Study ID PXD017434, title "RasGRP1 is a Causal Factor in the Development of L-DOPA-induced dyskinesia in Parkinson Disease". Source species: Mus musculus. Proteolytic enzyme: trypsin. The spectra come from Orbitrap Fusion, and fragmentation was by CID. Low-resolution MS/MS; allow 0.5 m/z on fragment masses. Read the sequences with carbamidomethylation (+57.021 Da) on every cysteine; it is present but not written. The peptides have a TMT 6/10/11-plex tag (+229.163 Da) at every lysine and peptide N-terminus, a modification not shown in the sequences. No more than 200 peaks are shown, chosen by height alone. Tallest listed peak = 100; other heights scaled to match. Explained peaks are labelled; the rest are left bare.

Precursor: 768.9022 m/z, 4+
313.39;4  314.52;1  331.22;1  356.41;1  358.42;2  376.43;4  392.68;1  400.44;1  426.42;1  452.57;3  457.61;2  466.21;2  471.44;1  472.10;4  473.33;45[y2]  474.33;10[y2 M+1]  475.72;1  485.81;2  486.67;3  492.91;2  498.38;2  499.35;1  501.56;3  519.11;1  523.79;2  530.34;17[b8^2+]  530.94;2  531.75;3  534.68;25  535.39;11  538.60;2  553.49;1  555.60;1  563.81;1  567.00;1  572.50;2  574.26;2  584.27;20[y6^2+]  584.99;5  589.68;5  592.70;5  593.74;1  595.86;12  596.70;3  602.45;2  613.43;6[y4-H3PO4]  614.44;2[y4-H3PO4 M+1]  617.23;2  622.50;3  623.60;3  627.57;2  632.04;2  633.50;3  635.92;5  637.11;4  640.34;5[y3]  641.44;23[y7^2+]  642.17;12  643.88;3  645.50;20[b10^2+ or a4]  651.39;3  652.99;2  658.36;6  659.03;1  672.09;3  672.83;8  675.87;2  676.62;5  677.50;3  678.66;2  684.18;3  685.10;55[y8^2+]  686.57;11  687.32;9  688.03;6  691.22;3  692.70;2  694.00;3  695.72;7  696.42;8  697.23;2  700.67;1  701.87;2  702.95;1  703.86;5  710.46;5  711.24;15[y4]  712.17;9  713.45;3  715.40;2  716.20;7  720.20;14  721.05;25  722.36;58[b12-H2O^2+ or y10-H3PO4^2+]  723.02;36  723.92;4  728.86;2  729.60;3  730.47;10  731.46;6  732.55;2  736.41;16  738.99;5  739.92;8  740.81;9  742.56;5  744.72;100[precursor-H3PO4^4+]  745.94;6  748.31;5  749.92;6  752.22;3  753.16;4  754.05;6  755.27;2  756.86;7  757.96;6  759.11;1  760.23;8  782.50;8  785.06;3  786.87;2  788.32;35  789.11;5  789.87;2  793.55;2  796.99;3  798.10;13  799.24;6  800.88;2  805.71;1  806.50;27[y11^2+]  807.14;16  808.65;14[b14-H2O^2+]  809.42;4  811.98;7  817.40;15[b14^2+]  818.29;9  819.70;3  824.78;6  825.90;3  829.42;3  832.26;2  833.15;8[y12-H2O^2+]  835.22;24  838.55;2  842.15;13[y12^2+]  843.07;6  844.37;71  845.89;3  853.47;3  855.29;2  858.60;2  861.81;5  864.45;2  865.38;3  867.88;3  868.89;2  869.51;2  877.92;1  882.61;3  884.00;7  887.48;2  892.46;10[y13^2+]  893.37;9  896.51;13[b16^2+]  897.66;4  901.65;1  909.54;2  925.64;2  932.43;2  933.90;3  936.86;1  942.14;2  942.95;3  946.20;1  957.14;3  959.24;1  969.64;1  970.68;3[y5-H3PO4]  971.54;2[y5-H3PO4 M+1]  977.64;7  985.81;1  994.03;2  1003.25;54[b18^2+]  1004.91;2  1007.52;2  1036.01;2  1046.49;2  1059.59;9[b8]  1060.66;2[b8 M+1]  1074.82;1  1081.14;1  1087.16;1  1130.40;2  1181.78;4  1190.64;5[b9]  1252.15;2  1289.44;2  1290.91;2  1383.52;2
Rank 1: QVDTEEAGMVTAATASNVKAS(ph)PK
Probability correct: 0.99
Mods: phosphorylation on S21 | Molecular formula: C119[13C]12H222N30[15N]3O46PS | Calculated mass: 3071.5819 Da | Bonds covered: 13 of 22 | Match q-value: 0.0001 | Source protein: PC4 and SFRS1-interacting protein (Psip1, Q99JF8) | Protein positions: 156-178 | Taxon: Mus musculus | Measured neutral mass: 3071.580 Da